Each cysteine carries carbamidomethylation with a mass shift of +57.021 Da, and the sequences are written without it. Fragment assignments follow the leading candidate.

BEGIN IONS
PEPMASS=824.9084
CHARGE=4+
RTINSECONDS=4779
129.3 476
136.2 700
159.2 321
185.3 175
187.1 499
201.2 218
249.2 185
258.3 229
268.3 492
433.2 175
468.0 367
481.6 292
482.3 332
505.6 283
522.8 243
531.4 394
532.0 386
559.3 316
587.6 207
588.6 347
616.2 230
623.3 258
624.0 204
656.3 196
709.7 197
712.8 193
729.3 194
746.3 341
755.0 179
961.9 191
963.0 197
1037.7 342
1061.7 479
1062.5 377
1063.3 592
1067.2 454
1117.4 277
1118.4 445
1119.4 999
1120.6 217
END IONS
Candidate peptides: none found
Neutral mass: 3295.604 Da

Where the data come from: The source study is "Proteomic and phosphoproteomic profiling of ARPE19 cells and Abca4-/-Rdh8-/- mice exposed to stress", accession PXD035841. Species in the dataset: Homo sapiens and Mus musculus. Recorded for this sample: genotype: Abca4-/-Rdh8-/- double knockout; material: retina. Protease: trypsin. Instrument used: Orbitrap Fusion Lumos. Fragmentation used: HCD. Low-resolution MS/MS; allow 0.5 m/z on fragment masses.